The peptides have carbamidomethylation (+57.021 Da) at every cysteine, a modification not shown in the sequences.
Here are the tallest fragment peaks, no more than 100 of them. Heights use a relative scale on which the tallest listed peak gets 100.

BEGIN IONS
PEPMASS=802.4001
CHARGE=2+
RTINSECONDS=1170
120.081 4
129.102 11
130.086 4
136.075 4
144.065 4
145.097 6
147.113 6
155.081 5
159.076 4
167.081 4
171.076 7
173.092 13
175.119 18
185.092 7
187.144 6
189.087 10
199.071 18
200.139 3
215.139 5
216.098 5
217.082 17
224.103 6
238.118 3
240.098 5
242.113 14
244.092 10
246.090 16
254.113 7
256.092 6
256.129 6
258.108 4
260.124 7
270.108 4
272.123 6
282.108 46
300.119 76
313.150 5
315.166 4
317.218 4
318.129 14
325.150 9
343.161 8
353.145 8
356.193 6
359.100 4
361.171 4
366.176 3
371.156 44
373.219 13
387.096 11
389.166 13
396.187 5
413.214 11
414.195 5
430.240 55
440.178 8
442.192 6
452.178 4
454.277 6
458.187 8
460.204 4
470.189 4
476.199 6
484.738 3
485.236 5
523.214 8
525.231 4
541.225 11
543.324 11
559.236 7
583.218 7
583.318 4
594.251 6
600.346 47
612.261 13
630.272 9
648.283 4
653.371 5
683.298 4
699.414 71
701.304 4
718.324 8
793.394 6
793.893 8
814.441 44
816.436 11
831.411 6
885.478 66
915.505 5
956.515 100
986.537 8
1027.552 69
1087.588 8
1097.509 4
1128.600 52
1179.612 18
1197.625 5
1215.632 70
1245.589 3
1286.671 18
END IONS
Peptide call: DTTASTAAADVGIGPTR
How sure: 99%
Mods: none
Calculated monoisotopic mass: 1602.7849 Da
Backbone bonds with an ion: 14 of 16
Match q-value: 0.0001
Neutral mass: 1602.786 Da
Residues the ladder does not order: D1-T2, P15-T16
Peak annotations: 145.097 internal-TA-CO; 155.081 internal-GP; 159.076 internal-AS; 173.092 internal-TA; 175.119 y1; 189.087 a2; 199.071 b2-H2O; 217.082 b2; 238.118 internal-GPT-H2O; 242.113 internal-TAS-H2O; 256.129 internal-GPT; 258.108 internal-AAD; 260.124 internal-TAS; 272.123 internal-DVG; 300.119 b3-H2O; 315.166 internal-TAAA; 318.129 b3; 343.161 internal-ADVG; 356.193 y3-NH3; 361.171 a4; 371.156 b4-H2O; 373.219 y3; 389.166 b4; 413.214 y4-NH3; 430.240 y4; 458.187 b5-H2O; 476.199 b5; 543.324 y5; 559.236 b6-H2O; 583.318 y6-NH3; 600.346 y6; 630.272 b7-H2O; 648.283 b7; 699.414 y7; 701.304 b8-H2O; 793.394 prec-H2O²⁺; 793.893 prec-NH3²⁺; 814.441 y8; 885.478 y9; 956.515 y10; 1027.552 y11; 1128.600 y12; 1197.625 y13-H2O; 1215.632 y13; 1286.671 y14

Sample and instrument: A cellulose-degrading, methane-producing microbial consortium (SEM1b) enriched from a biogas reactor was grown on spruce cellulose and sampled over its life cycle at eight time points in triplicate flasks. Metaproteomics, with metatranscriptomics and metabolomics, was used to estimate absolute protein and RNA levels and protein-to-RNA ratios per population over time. Sample conditions: organism: SEM1b microbial consortium (Ruminiclostridium thermocellum, Coprothermobacter proteolyticus, Methanothermobacter thermautotrophicus and others); material: cells from culture; medium: spruce cellulose medium; time: 13 h. The protein sample was treated with trypsin for digestion. MS instrument: Q Exactive | fragmentation: HCD.